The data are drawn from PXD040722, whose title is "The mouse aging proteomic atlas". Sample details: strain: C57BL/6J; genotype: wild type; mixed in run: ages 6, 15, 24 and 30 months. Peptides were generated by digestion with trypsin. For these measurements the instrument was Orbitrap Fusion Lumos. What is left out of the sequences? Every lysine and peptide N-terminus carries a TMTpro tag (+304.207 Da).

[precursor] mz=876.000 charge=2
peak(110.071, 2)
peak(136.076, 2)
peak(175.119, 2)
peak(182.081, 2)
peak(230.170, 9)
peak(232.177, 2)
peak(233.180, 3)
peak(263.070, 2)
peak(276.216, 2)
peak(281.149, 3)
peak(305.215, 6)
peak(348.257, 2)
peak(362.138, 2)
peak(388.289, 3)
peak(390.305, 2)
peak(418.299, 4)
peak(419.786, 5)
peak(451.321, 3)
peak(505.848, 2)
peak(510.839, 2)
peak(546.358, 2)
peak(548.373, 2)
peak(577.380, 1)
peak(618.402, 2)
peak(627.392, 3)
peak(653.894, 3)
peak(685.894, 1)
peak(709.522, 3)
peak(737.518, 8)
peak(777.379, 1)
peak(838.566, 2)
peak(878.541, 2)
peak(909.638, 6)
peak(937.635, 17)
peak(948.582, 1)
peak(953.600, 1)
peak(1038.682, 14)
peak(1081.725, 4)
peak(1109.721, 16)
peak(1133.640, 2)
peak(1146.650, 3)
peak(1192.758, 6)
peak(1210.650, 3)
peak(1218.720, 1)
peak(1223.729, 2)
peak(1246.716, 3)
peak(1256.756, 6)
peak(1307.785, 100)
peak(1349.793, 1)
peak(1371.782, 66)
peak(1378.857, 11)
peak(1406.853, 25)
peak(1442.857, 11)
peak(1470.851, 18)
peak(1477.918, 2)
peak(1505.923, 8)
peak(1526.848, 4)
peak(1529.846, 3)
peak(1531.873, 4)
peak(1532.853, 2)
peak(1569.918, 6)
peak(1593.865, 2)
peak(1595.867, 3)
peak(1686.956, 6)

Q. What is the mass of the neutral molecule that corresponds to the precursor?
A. Take the m/z, subtract 1.00728, multiply what remains by 2, and you get 1749.985 Da.

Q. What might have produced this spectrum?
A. KTVTAM(ox)DVVY, 0.99

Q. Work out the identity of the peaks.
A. {"182.081": "y1", "281.149": "y2", "737.518": "b1", "838.566": "b2", "937.635": "b3", "1038.682": "b4", "1109.721": "b5", "1256.756": "b6", "1371.782": "b7", "1470.851": "b8", "1569.918": "b9", "546.358": "b5-H2O++", "1192.758": "b6-CH4SO", "1307.785": "b7-CH4SO", "1406.853": "b8-CH4SO", "1505.923": "b9-CH4SO", "709.522": "a1", "909.638": "a3", "1081.725": "a5", "1442.857": "a8", "362.138": "int(M(ox)DV)", "136.076": "imm(Y)", "305.215": "intact tag"}

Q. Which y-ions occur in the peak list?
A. y1 and y2.

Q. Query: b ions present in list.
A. b1, b2, b3, b4, b5, b6, b7, b8 and b9.

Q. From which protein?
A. Histone H4 (H4c1, P62806), residues 80 to 89 (not unique: other genes encoding it, 1).

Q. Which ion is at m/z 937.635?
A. Assignment for m/z 937.635: b3, i.e. the first 3 residues (KTV), charge 1+.